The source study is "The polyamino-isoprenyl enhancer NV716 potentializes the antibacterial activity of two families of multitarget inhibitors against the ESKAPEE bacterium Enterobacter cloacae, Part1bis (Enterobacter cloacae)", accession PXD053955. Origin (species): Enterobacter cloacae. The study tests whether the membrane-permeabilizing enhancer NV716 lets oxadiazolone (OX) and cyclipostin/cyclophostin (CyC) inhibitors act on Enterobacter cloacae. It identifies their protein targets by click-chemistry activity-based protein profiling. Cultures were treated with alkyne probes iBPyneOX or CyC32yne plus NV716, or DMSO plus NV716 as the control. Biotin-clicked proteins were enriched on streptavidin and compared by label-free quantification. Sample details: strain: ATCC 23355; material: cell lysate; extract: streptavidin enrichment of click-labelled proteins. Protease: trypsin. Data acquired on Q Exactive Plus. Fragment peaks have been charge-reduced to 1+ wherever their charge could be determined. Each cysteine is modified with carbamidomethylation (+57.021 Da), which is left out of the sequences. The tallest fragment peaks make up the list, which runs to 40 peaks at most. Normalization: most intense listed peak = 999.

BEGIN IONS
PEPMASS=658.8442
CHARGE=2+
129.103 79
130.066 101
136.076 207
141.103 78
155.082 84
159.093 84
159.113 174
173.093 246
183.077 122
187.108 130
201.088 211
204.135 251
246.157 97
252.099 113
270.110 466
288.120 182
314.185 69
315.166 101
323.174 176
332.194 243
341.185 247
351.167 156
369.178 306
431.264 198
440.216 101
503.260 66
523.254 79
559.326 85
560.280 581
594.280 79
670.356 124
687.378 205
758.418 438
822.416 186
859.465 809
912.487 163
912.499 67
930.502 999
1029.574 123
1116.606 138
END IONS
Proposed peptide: EASVATAQQVQGK
Reliability: 0.99
Not ruled out: none in contention
Modifications: none; Calculated mass: 1315.6732 Da; Precursor mass error: +0.5 ppm; Matched intensity: 69%; Cleavages seen: 10 of 12; Order taken from the database: E1-A2, G12-K13
Ions assigned: {"204.135": "y2", "332.194": "y3", "431.264": "y4", "559.326": "y5", "687.378": "y6", "758.418": "y7", "859.465": "y8", "930.502": "y9", "1029.574": "y10", "1116.606": "y11", "201.088": "b2", "288.120": "b3", "129.103": "y1-H2O", "187.108": "y2-NH3", "314.185": "y3-H2O", "315.166": "y3-NH3", "670.356": "y6-NH3", "912.487": "y9-H2O", "183.077": "b2-H2O", "270.110": "b3-H2O", "369.178": "b4-H2O", "440.216": "b5-H2O", "173.093": "a2"}